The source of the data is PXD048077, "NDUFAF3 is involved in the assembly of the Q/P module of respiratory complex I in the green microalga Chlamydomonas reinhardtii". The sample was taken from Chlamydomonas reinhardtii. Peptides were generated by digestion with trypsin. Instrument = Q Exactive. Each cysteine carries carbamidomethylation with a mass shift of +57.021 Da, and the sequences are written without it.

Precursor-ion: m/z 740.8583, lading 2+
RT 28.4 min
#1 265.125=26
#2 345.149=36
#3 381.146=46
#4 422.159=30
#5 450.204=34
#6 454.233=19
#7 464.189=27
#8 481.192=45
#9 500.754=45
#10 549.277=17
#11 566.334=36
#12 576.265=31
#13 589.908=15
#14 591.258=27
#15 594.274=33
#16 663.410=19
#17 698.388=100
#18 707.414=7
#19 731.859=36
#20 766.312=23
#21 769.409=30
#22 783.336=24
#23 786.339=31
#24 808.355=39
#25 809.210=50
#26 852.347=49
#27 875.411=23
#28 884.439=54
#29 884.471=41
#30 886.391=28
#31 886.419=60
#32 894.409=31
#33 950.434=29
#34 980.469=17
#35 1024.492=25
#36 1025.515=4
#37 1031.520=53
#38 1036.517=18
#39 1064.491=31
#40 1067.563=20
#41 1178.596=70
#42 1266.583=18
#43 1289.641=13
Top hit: SSQFFDAPNGPSVK (confidence 90%)
Modifications: none | Calculated monoisotopic mass: 1479.6994 Da | Explained intensity: 31% | Cleavages seen: 5 of 13 | Precursor neutral mass: 1479.702 Da | Specificity: one end was not made by the enzyme
Ion assignments:
698.388	y7
1178.596	y11
884.439	y9
1031.520	y10
731.859	parent-H2O++
450.204	b4
769.409	y8
783.336	b7
766.312	b7-NH3
1289.641	y12-NH3